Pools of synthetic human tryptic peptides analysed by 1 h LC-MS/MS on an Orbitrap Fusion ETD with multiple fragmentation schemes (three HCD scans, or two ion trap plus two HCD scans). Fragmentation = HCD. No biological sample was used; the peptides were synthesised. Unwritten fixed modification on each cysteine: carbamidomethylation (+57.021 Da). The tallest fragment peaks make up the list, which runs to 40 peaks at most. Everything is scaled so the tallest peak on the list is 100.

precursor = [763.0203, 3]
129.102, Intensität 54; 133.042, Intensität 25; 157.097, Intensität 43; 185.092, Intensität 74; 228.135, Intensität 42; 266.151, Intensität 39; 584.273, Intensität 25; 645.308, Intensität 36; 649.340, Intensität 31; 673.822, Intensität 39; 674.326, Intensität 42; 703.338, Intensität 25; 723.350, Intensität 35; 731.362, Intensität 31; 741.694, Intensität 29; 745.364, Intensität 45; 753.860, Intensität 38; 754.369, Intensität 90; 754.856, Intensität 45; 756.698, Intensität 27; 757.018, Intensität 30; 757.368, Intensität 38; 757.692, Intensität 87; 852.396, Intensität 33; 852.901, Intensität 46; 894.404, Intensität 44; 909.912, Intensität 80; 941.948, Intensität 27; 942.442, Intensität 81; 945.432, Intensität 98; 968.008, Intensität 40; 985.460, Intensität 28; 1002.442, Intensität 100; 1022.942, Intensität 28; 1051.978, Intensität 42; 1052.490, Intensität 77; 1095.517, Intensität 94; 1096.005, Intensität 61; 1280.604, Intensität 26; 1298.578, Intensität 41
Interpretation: PSVNADEEVGGPQICRVCGDK, 99%
Modifications: only the fixed ones
Formula: C92H151N29O35S2
Mass error: +1.0 ppm
Backbone bonds with an ion: 10 of 20
Order not shown by the fragments: G11-I14, C15-K21
Identified fragments: 1002.44 -> y18^2 | 945.43 -> y17^2 | 1095.52 -> y20^2 | 909.91 -> y16^2 | 185.09 -> b2 | 129.10 -> y1-18 | 852.90 -> y15^2 iso1 | 894.40 -> y7 | 157.10 -> a2 | 1051.98 -> y19^2 | 674.33 -> y12^2 iso1 | 266.15 -> b3-18 | 673.82 -> y12^2 | 645.31 -> y11^2 | 723.35 -> y13^2 | 852.40 -> y15^2 | 757.02 -> precursor-18^3 | 133.04 -> imm(C(cam)) | 584.27 -> b6